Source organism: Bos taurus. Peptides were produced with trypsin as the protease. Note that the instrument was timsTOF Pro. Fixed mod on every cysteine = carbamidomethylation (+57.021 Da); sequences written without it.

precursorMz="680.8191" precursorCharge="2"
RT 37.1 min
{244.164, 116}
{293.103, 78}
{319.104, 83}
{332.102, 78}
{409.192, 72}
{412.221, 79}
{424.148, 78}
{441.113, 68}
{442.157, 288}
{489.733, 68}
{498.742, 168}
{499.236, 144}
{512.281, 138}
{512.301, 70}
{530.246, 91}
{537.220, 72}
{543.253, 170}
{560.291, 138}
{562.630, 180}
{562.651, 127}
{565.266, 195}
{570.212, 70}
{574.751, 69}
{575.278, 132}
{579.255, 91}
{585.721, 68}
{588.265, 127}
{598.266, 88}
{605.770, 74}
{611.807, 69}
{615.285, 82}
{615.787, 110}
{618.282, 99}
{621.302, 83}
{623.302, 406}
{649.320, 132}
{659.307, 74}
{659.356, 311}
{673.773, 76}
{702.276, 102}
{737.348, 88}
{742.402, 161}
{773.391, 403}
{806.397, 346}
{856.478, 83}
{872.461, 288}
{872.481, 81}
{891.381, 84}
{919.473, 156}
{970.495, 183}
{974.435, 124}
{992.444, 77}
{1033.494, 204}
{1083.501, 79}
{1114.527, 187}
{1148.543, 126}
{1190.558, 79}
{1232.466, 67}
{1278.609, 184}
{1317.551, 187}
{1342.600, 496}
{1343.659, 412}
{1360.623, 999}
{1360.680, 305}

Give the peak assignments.
precursor	1360.623
y10^2+	623.302
y6	806.397
y5	659.356
b4	442.157
y6-CH4SO	742.402
y7	919.473
y9	1148.543
b6	702.276
b4-H2O	424.148
b5-H2O	537.220
y4	512.301

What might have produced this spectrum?
DPNDLM(ox)FTVHR
Conf.: very strong, 99%

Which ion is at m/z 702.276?
m/z 702.276 is due to b6, that is, the first 6 residues (DPNDLM), charge 1+.

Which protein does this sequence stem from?
Cadherin 3 (CDH3, A0AAA9T6Z9), residues 314 to 324.

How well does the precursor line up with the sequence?
With a calculated m/z of 680.8193, the error comes to -0.4 ppm.